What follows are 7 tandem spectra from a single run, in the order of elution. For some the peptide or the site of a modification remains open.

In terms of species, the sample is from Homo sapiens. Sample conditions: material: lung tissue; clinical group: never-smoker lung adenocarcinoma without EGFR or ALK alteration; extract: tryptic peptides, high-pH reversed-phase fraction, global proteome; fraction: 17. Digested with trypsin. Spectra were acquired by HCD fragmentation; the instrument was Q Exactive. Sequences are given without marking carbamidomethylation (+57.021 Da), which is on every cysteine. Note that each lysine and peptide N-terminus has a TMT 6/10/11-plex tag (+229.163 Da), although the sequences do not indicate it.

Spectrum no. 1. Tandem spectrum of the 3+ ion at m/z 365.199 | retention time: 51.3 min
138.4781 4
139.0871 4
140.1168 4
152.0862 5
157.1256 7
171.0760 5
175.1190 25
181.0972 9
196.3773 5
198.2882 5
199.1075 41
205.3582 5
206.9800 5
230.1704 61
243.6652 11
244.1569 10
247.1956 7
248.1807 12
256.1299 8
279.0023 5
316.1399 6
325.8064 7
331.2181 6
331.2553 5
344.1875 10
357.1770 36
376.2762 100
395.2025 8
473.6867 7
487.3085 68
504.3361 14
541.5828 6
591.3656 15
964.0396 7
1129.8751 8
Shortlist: unassigned

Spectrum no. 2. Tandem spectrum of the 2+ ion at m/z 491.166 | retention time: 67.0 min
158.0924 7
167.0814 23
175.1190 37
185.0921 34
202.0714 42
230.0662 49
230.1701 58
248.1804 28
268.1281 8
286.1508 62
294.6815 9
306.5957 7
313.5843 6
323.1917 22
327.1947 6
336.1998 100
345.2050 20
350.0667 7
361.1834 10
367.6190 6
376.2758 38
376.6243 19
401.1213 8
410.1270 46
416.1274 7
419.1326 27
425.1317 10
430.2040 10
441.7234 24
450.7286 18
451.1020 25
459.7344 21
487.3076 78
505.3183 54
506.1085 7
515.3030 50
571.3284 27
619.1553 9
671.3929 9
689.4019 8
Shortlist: no reliable match

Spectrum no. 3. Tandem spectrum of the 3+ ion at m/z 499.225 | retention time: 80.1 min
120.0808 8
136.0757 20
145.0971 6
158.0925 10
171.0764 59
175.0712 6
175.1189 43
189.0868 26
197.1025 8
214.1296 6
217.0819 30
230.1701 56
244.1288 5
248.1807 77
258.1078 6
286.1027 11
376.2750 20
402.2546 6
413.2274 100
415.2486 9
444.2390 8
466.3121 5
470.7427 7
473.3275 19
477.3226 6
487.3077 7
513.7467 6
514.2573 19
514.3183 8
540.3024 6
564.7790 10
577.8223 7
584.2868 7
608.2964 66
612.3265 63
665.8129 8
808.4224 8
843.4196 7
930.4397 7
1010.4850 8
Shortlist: not identified

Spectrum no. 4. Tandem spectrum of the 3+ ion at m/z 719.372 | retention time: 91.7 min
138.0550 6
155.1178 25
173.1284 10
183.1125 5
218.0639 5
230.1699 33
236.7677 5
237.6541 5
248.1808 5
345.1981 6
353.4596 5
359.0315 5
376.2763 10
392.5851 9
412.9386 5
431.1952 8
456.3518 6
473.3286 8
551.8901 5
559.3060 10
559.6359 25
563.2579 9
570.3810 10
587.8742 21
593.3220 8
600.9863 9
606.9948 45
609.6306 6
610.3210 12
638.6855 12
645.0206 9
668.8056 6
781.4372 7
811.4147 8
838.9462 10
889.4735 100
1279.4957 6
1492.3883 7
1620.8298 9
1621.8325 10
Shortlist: no reliable match

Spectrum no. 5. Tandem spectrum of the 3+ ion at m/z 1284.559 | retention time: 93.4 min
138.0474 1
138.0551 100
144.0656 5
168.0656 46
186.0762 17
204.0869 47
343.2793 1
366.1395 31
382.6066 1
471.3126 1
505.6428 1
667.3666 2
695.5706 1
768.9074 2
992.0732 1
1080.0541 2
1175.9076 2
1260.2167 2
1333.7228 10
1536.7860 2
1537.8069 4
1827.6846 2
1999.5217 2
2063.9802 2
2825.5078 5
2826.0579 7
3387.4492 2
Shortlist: no confident match

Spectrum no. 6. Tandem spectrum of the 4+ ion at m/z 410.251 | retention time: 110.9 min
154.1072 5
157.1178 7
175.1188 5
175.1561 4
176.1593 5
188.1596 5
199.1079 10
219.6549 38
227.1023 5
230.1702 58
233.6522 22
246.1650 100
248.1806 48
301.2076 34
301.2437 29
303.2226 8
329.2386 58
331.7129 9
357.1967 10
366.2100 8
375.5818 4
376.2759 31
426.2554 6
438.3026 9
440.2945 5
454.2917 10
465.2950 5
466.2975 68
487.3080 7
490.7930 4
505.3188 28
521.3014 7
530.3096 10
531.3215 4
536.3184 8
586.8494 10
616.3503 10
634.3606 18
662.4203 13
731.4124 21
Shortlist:
1. VVLRSWYEK (long shot, 20%)
2. VHIGPKMEIR (long shot, 5%)
3. something else (likely, 75%)
The evidence is split between these peptides.
Fragment assignments (first sequence):
376.28	y(1)
505.32	y(2)
329.24	b(1)
487.31	y(2)-H2O
301.24	a(1)
230.17	cleaved tag

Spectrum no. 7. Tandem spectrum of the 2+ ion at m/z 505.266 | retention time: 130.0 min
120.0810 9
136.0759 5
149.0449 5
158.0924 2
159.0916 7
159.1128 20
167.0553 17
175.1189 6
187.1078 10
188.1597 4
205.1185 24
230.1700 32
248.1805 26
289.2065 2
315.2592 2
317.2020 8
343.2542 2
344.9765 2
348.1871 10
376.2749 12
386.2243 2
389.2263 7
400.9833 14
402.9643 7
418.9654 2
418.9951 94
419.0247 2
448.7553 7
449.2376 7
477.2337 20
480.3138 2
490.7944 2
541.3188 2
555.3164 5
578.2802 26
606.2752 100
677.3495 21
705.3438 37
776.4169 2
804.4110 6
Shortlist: no reliable match